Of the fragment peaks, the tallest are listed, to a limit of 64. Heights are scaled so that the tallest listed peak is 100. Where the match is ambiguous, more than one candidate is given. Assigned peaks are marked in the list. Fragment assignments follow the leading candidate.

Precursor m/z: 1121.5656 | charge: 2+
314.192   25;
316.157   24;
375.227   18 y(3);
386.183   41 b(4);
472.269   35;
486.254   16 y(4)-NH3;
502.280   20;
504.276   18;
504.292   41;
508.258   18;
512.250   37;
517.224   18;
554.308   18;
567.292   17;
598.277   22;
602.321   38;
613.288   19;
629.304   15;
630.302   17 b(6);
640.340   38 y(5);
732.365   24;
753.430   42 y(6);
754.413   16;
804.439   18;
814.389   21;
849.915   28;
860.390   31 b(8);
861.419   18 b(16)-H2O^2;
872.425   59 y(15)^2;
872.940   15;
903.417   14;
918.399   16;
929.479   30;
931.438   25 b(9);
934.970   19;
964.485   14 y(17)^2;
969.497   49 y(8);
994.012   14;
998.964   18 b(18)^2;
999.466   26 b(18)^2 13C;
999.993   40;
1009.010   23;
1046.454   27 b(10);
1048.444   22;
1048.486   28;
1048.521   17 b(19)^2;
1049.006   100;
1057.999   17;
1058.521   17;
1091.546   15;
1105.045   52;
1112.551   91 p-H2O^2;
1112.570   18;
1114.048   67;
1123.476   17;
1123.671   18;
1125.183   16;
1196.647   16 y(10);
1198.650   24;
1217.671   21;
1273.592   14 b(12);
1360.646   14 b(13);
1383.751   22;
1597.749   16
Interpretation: AWGAIMTEADKVSELHQEVK (prob. 0.99)
PTMs: none
Elemental formula: C98H156N26O32S
Precursor error: +3.0 ppm
Taxon: Homo sapiens
Residues whose order the peaks leave open: A1-G3, T7-E8, K11-V12, H16-Q17

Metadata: Species sampled: Homo sapiens. The sample: material: cerebral cortex; clinical group: chronic traumatic encephalopathy; extract: sarkosyl-insoluble fraction. The peptides come from proteins digested with trypsin. Instrument = timsTOF Pro.